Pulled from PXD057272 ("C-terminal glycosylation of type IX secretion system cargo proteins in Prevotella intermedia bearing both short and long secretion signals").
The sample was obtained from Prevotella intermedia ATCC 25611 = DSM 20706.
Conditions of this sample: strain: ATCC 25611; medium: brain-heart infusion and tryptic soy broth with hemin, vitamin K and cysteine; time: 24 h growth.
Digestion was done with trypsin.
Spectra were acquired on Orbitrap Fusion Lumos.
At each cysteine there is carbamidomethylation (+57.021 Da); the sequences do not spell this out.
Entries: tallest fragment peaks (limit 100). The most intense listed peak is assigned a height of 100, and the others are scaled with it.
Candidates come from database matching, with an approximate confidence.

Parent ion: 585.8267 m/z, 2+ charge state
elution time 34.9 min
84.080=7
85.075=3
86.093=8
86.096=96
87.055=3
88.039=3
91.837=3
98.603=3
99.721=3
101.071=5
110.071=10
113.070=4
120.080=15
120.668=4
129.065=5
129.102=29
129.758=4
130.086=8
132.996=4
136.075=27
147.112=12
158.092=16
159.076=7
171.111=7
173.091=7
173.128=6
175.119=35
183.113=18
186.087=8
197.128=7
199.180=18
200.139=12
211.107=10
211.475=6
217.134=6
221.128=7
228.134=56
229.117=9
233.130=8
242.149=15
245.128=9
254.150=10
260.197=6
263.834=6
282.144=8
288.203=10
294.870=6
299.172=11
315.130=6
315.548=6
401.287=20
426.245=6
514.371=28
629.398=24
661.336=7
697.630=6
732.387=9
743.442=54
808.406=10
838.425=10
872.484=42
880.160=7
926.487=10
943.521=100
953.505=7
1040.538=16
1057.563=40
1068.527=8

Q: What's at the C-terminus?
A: Arginine, symbol R.

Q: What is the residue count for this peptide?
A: 10 residues in total.

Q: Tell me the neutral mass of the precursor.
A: 1169.639 Da, obtained as 2 × (m/z − 1.00728).

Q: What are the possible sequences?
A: INAENDILIR
Reliability: secure, 99%

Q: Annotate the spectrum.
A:
175.119 y1
288.203 y2
401.287 y3
514.371 y4
629.398 y5
743.442 y6
872.484 y7
943.521 y8
1057.563 y9
228.134 b2
299.172 b3
158.092 y1-NH3
926.487 y8-NH3
1040.538 y9-NH3
211.107 b2-NH3
282.144 b3-NH3
200.139 a2
186.087 internal NA
229.117 internal DI
315.130 internal NAE
86.096 imm(L/I)
87.055 imm(N)
88.039 imm(D)

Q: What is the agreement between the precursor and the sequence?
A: We calculate m/z 585.8275, so the error is -1.4 ppm.

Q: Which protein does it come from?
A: 16S rRNA (Guanine(966)-N(2))-methyltransferase RsmD (CTM62_03595, A0A2D3L5Q4), residues 89 to 98 (other genes whose proteins hold it: 7).